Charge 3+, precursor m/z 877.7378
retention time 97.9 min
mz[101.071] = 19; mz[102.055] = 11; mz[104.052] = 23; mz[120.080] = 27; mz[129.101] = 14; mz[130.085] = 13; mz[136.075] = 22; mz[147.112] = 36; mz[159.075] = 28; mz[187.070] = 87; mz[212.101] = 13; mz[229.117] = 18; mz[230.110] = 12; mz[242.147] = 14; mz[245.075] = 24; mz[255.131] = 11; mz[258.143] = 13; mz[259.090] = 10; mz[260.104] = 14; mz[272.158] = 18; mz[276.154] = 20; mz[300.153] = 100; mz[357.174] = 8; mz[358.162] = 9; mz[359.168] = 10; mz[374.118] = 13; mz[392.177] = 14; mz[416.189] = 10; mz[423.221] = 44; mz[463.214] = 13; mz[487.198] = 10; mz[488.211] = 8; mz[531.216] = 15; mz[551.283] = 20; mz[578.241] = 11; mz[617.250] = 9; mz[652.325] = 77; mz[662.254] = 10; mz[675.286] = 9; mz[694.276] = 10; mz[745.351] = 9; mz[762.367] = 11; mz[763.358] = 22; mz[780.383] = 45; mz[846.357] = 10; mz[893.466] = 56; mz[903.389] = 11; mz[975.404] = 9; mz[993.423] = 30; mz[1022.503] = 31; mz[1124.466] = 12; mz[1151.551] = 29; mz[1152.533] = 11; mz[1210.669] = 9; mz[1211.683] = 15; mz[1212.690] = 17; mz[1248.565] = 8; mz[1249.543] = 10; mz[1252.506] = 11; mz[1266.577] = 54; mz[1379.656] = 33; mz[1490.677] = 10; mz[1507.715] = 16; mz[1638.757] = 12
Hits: {"DALYDGPNFMQLDEELQTQFEK": 0.99}
Theoretical neutral mass: 2630.1846 Da
Precursor mass error: +2.6 ppm
Share of listed intensity explained: 90%
Backbone bonds with an ion: 18 of 21
Taxon: Marchantia polymorpha
Order not fixed by the main ion series: D1-A2, G6-N8
Fragment matches:
mz[101.071] = 19 imm(Q); mz[102.055] = 11 imm(E); mz[104.052] = 23 imm(M); mz[120.080] = 27 imm(F); mz[129.101] = 14 y(1)-H2O; mz[130.085] = 13 y(1)-NH3; mz[136.075] = 22 imm(Y); mz[147.112] = 36 y(1); mz[159.075] = 28 a(2); mz[187.070] = 87 b(2); mz[212.101] = 13 int(PN); mz[229.117] = 18 int(LD); mz[230.110] = 12 int(QT); mz[242.147] = 14 int(QL); mz[245.075] = 24 int(DE); mz[255.131] = 11 n/a; mz[258.143] = 13 y(2)-H2O; mz[259.090] = 10 int(EE); mz[260.104] = 14 int(MQ); mz[272.158] = 18 a(3); mz[276.154] = 20 y(2); mz[300.153] = 100 b(3); mz[357.174] = 8 int(QLD); mz[358.162] = 9 n/a; mz[359.168] = 10 int(PNF); mz[374.118] = 13 int(DEE); mz[392.177] = 14 int(LYD); mz[416.189] = 10 int(GPNF); mz[423.221] = 44 y(3); mz[463.214] = 13 b(4); mz[487.198] = 10 int(LDEE); mz[488.211] = 8 int(MQLD); mz[531.216] = 15 n/a; mz[551.283] = 20 y(4); mz[578.241] = 11 b(5); mz[617.250] = 9 b(6)-H2O; mz[652.325] = 77 y(5); mz[662.254] = 10 n/a; mz[675.286] = 9 n/a; mz[694.276] = 10 n/a; mz[745.351] = 9 y(12)-H2O 2+; mz[762.367] = 11 y(6)-H2O; mz[763.358] = 22 y(6)-NH3; mz[780.383] = 45 y(6); mz[846.357] = 10 b(8); mz[893.466] = 56 y(7); mz[903.389] = 11 n/a; mz[975.404] = 9 b(9)-H2O; mz[993.423] = 30 b(9); mz[1022.503] = 31 y(8); mz[1124.466] = 12 b(10); mz[1151.551] = 29 y(9); mz[1152.533] = 11 n/a; mz[1210.669] = 9 n/a; mz[1211.683] = 15 n/a; mz[1212.690] = 17 n/a; mz[1248.565] = 8 y(10)-H2O; mz[1249.543] = 10 y(10)-NH3; mz[1252.506] = 11 n/a; mz[1266.577] = 54 y(10); mz[1379.656] = 33 y(11); mz[1490.677] = 10 y(12)-NH3; mz[1507.715] = 16 y(12); mz[1638.757] = 12 y(13)

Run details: The sample was obtained from Marchantia polymorpha. Digestion protease: trypsin. Acquisition details: instrument Q Exactive Plus, fragmentation HCD.